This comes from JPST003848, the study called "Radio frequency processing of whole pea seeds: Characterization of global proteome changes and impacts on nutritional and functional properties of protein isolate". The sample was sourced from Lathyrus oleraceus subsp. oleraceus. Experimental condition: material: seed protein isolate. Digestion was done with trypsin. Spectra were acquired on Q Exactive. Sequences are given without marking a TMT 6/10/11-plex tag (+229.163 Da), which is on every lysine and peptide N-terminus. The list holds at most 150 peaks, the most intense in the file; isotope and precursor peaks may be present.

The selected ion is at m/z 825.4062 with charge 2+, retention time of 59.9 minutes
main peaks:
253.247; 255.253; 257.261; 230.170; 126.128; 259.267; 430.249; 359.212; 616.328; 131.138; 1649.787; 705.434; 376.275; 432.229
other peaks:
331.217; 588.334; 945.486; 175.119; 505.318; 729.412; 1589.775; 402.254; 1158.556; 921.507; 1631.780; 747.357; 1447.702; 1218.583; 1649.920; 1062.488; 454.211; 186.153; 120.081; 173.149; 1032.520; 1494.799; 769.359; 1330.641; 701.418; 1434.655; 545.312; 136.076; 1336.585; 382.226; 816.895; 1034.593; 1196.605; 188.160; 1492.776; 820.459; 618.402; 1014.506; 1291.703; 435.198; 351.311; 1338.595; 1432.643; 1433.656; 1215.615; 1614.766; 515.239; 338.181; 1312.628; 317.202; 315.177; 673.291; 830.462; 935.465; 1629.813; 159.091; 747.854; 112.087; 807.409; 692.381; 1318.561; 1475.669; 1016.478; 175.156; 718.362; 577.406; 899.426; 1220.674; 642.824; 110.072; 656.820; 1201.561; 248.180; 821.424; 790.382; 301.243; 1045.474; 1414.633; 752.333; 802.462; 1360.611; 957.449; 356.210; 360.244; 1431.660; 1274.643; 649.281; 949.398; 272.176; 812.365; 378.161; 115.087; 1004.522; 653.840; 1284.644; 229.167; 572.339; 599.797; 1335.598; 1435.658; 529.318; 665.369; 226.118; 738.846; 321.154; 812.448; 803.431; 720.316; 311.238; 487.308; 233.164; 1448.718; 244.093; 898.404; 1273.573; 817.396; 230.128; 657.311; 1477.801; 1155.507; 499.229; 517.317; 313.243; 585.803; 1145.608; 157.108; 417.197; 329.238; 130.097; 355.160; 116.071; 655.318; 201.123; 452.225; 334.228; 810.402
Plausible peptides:
1. SDLFENLQNYR + a sodium ion in place of a proton (+21.982 Da) (site open), 0.40
Neutral mass: 1648.798 Da
Ion assignments:
y1 175.12
y2 338.18
y3 452.23
y6 807.41
y9 1218.58
b1 317.20
b2 432.23
b3 545.31
b4 692.38
b6 957.45
b9 1312.63
y1-H2O 157.11
y2-NH3 321.15
y3-NH3 435.20
y6-NH3 790.38
y9-NH3 1201.56
a3 517.32
a9 1284.64
precursor-NH3++ 816.90
imm(R-NH3) 112.09
imm(F) 120.08
imm(Y) 136.08
whole tag 230.17
reporter ion 126.13
reporter ion 131.14
precursor-NH3++ M+1 817.40